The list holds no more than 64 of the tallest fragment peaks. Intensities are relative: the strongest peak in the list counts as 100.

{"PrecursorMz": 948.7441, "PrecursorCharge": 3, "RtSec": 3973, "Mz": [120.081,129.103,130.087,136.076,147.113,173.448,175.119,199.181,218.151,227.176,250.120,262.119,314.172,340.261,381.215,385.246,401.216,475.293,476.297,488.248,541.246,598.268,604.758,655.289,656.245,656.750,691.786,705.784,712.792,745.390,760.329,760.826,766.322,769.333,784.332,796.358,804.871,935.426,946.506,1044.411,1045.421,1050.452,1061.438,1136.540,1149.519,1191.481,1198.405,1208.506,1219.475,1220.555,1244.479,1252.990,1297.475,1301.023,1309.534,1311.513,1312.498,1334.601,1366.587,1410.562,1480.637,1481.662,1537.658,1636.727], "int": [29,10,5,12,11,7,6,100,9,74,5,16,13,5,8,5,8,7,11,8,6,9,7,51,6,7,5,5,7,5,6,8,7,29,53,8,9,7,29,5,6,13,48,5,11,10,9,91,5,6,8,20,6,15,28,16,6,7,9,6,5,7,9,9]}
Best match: LLIGDDEHGWDDNGVFNYEGGC[Carbamidomethyl]YAK (firm)
Modifications: carbamidomethylation on C22
Molecular formula: C125H174N32O43S
Calculated monoisotopic mass: 2843.2133 Da
Intensity explained: 74%
Cleavages seen: 15 of 24
Precursor neutral mass: 2843.210 Da
Residues the ladder does not order: G4-W10, N17-Y18
Assignments: y1 147.113, y2 218.151, y3 381.215, y4 541.246, y5 598.268, y6 655.289, y7 784.332, y9 1061.438, y10 1208.506, y10^2 604.758, y22^2 1252.990, y23^2 1309.534, b2 227.176, b3 340.261, b10 1136.540, b12 1366.587, b13 1480.637, b14 1537.658, b14^2 769.333, b15 1636.727, y1-18 129.103, y1-17 130.087, y7-18 766.322, y9-17 1044.411, y10-17 1191.481, y22-17^2 1244.479, y23-17^2 1301.023, b14-18^2 760.329, b14-17^2 760.826, a2 199.181, internal-FN 262.119, imm F 120.081, imm Y 136.076

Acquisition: Proteomic stable isotope probing was used to identify active members of mouse cecal microbiota that assimilate carbon from glucose. Cecal microbiota were incubated anaerobically in deoxygenated M9 medium with 100% U-13C glucose, and proteins were analysed by metaproteomics to measure 13C incorporation. Sample conditions: organism: mouse cecal microbiota; treatment: 100% U-13C glucose labelling; medium: deoxygenated M9 medium with 0.3 g/L sodium thioglycolate; setting: anaerobic incubation. Proteolysis was carried out with trypsin. Fragmentation: HCD; instrument: Orbitrap Fusion Lumos.